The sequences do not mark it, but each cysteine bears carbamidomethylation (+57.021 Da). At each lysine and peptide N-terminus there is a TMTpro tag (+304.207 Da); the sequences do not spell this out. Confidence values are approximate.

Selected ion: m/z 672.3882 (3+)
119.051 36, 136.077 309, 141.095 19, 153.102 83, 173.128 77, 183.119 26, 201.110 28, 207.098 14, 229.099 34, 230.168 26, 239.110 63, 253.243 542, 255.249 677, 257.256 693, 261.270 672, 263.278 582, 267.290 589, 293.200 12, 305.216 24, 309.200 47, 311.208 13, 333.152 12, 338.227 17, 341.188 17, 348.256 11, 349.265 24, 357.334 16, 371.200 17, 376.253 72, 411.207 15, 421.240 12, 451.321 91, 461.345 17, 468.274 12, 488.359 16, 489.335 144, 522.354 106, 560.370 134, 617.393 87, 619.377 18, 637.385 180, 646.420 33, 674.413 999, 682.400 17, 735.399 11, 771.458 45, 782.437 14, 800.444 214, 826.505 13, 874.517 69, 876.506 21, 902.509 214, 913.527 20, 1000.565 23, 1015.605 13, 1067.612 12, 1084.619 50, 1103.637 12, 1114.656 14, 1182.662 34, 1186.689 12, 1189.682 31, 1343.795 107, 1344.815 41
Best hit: ALAGGPMISIYDAK - 99%
Mods: only the fixed ones | Calculated mass: 2014.1418 Da | Precursor error: +0.5 ppm | Share of listed intensity explained: 38% | Bond coverage: 13 of 13 | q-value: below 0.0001 | Organism: Cricetulus griseus
Fragment ions: [(451.321, "y1"), (522.354, "y2"), (637.385, "y3"), (800.444, "y4"), (913.527, "y5"), (1000.565, "y6"), (376.253, "b1"), (489.335, "b2"), (560.370, "b3"), (617.393, "b4"), (674.413, "b5"), (771.458, "b6"), (902.509, "b7"), (1015.605, "b8"), (619.377, "y3-H2O"), (782.437, "y4-H2O"), (1084.619, "b9-H2O"), (348.256, "a1"), (461.345, "a2"), (646.420, "a5"), (874.517, "a7"), (136.077, "immonium Y"), (305.216, "cleaved tag")]

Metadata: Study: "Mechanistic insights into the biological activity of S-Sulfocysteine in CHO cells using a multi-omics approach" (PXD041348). Sample: Cricetulus griseus. Sample conditions: run type: fraction series; strain: CHO-K1 GS; material: cells; extract: tryptic peptides, high pH reversed-phase fraction; fraction: fraction 4. The enzyme used for digestion was trypsin. Analysis was carried out on timsTOF Pro.